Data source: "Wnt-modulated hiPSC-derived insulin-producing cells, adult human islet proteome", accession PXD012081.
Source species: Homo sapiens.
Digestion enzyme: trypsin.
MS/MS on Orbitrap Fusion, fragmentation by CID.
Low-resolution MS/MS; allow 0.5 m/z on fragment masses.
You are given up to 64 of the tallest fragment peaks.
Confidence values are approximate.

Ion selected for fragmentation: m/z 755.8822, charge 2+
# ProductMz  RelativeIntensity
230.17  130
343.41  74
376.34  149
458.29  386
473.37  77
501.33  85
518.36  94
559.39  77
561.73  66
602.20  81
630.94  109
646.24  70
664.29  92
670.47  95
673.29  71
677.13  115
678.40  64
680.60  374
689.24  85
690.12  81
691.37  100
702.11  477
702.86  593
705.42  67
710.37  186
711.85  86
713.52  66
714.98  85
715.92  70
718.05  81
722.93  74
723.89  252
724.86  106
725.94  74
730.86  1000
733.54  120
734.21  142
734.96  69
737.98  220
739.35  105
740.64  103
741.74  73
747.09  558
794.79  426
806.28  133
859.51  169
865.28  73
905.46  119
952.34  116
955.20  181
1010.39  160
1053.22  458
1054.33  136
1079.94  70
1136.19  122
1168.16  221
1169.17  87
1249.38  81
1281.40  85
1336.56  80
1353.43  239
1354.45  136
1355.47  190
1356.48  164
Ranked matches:
1. [TMT6plex]-IDTSC[Carbamidomethyl]VC[Carbamidomethyl]ALSR (high, 99%)
Modified residues: a TMT 6/10/11-plex tag on the N-terminus, carbamidomethylation on C5 and carbamidomethylation on C7
Formula: C58[13C]4H108N17[15N]O21S2
Monoisotopic mass: 1509.7482 Da
Precursor error: +1.1 ppm
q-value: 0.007
From protein: Neurotrophin-3 (NTF3, P20783)
Species: Homo sapiens
Peak annotations:
458.29,b(2)
646.24,b(4)
747.09,p-H2O++
806.28,b(5)
865.28,y(7)
905.46,b(6)
952.34,y(8)
1053.22,y(9)
1054.33,y(9) iso1
1136.19,b(8)
1168.16,y(10)
1169.17,y(10) iso1
1249.38,b(9)
1336.56,b(10)